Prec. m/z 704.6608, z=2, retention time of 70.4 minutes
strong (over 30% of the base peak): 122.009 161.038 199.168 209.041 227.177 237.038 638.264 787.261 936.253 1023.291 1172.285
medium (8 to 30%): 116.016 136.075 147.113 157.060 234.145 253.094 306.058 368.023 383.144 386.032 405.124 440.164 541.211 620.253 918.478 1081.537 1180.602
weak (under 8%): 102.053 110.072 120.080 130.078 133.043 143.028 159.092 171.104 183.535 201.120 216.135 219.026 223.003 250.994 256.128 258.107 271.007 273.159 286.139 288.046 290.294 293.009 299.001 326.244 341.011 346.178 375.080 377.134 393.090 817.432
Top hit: SC(mmts)C(mmts)SC(mmts)C(mmts)PTGC(mmts)SK - very strong, 99%
Molecular formula: C46H81N13O17S10
Calculated mass: 1407.3080 Da
Mass error: -0.7 ppm
Share of listed intensity explained: 61%
Bond coverage: 10 of 11
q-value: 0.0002
Protein: Metallothionein (AOXY_G17156, A0AAD8D5K3)
Residues: 33-44
Precursor neutral mass: 1407.307 Da
Order not fixed by the main ion series: S1-C2
Ion assignments: y1 147.113; a2 209.041; y2-18 216.135; b2-18 219.026; y2 234.145; b2 237.038; internal-PTG 256.128; internal-C(mmts)C(mmts)-28 271.007; internal-C(mmts)C(mmts) 299.001; b3-18 368.023; y3 383.144; b3 386.032; internal-C(mmts)PTG 405.124; y4 440.164; y5 541.211; y6-18 620.253; y6 638.264; y7 787.261; y8 936.253; y9 1023.291; y10 1172.285
Probable co-eluting peptide: LLVYTVDDLIDK/2 at m/z 703.89, with b2 227.177; b3 326.244; y7 817.432; y8 918.478; y9 1081.537; y10 1180.602

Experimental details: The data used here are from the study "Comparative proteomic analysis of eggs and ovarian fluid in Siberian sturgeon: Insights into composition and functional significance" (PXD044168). organism=Acipenser baerii. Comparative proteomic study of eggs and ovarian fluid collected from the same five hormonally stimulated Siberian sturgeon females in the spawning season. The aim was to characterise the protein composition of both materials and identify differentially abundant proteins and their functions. Protease used: trypsin. Measured on Orbitrap Exploris 480.